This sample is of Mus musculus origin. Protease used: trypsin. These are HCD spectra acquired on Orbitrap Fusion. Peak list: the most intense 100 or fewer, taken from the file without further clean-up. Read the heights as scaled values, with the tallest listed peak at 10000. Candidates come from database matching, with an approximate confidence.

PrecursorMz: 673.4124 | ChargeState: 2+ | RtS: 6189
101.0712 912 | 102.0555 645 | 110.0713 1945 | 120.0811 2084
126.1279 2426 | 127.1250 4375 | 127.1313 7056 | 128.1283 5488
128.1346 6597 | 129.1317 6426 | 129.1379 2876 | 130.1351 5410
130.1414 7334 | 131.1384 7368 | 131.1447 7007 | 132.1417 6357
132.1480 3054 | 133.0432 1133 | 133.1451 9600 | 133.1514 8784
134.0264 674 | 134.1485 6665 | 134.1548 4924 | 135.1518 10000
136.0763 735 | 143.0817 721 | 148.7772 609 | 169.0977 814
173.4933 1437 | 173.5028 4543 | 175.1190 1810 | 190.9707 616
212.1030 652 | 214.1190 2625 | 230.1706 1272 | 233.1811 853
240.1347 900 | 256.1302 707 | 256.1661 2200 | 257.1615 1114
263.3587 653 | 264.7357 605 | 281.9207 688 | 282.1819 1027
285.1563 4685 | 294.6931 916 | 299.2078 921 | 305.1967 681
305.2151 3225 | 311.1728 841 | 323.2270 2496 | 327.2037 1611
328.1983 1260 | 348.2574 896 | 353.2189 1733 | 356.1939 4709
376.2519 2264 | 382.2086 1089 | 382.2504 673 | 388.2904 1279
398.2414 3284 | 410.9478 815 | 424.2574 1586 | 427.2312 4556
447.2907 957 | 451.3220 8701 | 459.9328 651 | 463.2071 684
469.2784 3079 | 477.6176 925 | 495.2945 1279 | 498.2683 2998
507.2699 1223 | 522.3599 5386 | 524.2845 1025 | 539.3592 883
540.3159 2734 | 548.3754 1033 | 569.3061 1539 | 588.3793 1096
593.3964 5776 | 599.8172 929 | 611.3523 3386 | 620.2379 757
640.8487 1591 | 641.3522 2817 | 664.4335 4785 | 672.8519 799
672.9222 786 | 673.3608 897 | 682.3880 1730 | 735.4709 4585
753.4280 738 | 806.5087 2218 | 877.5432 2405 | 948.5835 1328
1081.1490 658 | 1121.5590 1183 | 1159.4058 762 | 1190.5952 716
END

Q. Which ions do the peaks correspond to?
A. 451.3220 -> y1, 522.3599 -> y2, 593.3964 -> y3, 664.4335 -> y4, 735.4709 -> y5, 806.5087 -> y6, 877.5432 -> y7, 948.5835 -> y8, 143.0817 -> b2, 256.1661 -> b3, 327.2037 -> b4, 398.2414 -> b5, 469.2784 -> b6, 540.3159 -> b7, 611.3523 -> b8, 682.3880 -> b9, 753.4280 -> b10, 299.2078 -> a4, 214.1190 -> int(AAA), 285.1563 -> int(AAAA), 305.2151 -> tag ion, 126.1279 -> reporter, 127.1250 -> reporter, 127.1313 -> reporter, 128.1283 -> reporter, 128.1346 -> reporter, 129.1317 -> reporter, 129.1379 -> reporter, 130.1351 -> reporter, 130.1414 -> reporter, 131.1384 -> reporter, 131.1447 -> reporter, 132.1417 -> reporter, 132.1480 -> reporter, 133.1451 -> reporter, 133.1514 -> reporter, 134.1485 -> reporter, 134.1548 -> reporter, 135.1518 -> reporter

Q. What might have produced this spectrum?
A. AAIAAAAAAAAAK[TMTpro]
Confidence in the match: 99%